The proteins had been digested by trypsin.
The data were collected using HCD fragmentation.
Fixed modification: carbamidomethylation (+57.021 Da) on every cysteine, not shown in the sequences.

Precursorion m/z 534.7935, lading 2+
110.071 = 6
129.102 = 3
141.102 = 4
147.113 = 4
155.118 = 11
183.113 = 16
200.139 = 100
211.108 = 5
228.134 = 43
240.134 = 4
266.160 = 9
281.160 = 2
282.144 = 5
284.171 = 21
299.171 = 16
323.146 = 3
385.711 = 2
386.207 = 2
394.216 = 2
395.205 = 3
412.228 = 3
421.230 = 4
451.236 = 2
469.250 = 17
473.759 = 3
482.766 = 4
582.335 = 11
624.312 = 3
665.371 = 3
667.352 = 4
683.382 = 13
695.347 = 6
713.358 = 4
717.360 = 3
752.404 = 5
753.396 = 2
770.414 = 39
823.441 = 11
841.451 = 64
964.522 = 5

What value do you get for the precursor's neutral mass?
The calculation (m/z − 1.00728) × 2 returns 1067.572 Da.

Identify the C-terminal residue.
K = lysine.

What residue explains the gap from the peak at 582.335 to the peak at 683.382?
Gap 101.047: threonine (T), residue mass 101.048.

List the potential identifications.
NLASTLGQHK
Conf.: 99%

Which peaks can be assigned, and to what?
110.071	Imm-H
129.102	y1-H2O
147.113	y1
200.139	a2
211.108	b2-NH3
228.134	b2
266.160	y2-H2O
281.160	b3-H2O
282.144	b3-NH3
284.171	y2
299.171	b3
323.146	internal GQH
385.711	y7^2+
386.207	b4
394.216	y3-H2O
395.205	y3-NH3
412.228	y3
421.230	y8^2+
469.250	y4
582.335	y5
665.371	y6-H2O
683.382	y6
752.404	y7-H2O
753.396	y7-NH3
770.414	y7
823.441	y8-H2O
841.451	y8

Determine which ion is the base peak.
The peak at m/z 200.139 belongs to a2, i.e. the first 2 residues (NL), charge 1+, minus CO.